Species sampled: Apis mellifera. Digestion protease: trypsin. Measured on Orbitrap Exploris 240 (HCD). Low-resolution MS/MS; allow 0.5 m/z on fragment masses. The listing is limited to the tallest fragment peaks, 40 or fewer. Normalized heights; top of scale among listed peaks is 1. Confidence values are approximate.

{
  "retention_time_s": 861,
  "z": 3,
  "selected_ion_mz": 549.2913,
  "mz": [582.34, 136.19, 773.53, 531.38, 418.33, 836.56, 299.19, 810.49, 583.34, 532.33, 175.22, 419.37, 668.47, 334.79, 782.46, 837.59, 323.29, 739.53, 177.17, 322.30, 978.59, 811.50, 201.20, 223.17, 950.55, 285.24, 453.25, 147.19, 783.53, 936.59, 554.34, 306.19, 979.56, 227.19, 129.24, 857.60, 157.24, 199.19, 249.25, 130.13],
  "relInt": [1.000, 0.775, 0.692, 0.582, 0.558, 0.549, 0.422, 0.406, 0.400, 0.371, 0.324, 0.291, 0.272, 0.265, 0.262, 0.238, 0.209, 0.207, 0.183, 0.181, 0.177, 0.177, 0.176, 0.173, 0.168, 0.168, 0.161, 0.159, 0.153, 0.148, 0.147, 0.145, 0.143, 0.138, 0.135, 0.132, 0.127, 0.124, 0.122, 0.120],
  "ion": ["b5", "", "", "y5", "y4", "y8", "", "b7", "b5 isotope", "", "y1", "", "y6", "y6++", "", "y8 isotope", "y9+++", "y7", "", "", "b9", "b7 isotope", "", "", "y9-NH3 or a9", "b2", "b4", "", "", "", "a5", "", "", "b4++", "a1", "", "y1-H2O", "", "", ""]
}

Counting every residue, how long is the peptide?
It contains 15 residues.

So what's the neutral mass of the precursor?
Neutral mass: 1644.852 Da; formula: (m/z − 1.00728) × 3.

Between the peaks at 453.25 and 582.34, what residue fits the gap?
Observed 129.09, residue mass 129.04, matched to glutamate (E).

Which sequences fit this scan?
1. RQPAEPMPAHIVSGR (secure)